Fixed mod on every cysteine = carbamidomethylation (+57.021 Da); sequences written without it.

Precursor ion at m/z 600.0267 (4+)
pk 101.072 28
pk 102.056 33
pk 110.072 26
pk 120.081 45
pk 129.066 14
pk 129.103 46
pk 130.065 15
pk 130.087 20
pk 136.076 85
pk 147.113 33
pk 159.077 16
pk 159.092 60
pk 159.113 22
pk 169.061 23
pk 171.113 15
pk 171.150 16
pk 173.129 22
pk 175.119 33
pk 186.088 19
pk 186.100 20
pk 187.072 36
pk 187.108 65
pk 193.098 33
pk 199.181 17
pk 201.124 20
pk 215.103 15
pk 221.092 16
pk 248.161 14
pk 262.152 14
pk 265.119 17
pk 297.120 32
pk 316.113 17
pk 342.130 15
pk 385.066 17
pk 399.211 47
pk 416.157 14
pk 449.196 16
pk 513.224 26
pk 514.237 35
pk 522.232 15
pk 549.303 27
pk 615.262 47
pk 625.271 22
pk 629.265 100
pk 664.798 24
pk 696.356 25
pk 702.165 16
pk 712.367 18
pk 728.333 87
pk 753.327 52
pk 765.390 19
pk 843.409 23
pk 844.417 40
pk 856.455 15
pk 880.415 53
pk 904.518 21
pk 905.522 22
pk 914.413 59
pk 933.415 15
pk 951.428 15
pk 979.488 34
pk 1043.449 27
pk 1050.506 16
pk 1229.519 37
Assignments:
y1: 175.119
y2: 262.152
y3: 399.211
y4: 514.237
y5: 629.265
y6: 728.333
y7: 914.413
y8: 1043.449
y8²⁺: 522.232
y10: 1229.519
y10²⁺: 615.262
y11²⁺: 664.798
b2: 187.072
y7-NH3²⁺: 449.196
y8-H2O²⁺: 513.224
b2-H2O: 169.061
b3-H2O: 297.120
b6-H2O: 625.271
b7-H2O: 753.327
b9-H2O: 951.428
b10-H2O: 1050.506
b17-NH3²⁺: 933.415
a1: 102.056
a2: 159.077
internal-TV-CO: 173.129
internal-GQ: 186.088
internal-VD-CO: 187.108
internal-TV: 201.124
internal-VD: 215.103
internal-GEE: 316.113
Imm-Q: 101.072
Imm-H: 110.072
Imm-W: 159.092
Candidate peptides:
#1 EGQGDRQPTVVGEEWVDDHSR isolated at M+1 (high, 90%)
Modifications: none
Molecular formula: C99H150N32O38
Theoretical neutral mass: 2395.0789 Da
Explained intensity: 58%
Protein's organism: Homo sapiens
Observed mass: 2396.078 Da (M+1 peak)

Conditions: The origin of the sample is Homo sapiens. Sample details: material: stimulated saliva; extract: LysC and trypsin digest; method: nano-LC C18 reversed phase, Q Exactive HF, top12 DDA HCD. Fragmentation mode: HCD.